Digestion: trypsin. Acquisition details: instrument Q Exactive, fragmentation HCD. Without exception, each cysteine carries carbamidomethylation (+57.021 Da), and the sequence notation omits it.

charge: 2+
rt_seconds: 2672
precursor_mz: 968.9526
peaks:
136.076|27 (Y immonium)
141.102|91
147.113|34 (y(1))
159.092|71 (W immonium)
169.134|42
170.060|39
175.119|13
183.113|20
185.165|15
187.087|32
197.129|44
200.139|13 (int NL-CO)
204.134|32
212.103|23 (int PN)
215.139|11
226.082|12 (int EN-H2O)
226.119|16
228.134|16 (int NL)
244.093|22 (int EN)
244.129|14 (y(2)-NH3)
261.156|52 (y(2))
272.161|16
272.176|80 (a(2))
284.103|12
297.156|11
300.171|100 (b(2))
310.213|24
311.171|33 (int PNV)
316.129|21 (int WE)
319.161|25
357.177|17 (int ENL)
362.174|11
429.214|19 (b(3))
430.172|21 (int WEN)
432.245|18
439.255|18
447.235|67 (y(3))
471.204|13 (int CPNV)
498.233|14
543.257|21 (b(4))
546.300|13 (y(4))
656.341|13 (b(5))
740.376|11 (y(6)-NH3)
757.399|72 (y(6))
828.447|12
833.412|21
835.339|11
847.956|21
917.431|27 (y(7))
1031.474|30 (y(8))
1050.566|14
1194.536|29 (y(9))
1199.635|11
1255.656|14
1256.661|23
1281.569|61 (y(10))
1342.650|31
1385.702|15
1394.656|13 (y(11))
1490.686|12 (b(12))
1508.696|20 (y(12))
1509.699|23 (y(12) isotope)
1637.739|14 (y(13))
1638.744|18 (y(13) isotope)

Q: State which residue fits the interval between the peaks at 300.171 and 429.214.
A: The spacing comes out at 129.043. That corresponds to glutamate (E), residue mass 129.043.

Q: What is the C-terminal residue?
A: K, that is, lysine.

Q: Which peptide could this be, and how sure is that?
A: LWENLSYNCPNVWNK, firm